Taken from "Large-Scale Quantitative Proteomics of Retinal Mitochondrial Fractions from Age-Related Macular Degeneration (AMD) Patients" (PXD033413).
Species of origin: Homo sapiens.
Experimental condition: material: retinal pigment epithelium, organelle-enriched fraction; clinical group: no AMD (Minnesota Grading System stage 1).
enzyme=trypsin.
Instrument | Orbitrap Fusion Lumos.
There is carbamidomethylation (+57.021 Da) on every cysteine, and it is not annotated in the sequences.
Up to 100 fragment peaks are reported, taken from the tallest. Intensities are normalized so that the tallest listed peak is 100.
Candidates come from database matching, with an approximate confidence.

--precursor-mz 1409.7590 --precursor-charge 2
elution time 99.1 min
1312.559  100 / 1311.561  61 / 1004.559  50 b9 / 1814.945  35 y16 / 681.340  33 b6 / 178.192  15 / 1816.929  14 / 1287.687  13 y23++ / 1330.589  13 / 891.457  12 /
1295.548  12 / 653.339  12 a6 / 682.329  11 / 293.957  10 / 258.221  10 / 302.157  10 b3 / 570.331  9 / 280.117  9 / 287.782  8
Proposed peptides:
#1 MIGLEHPLIPVQHQYVVTSTISEVK (60%)
Neutral mass: 2817.503 Da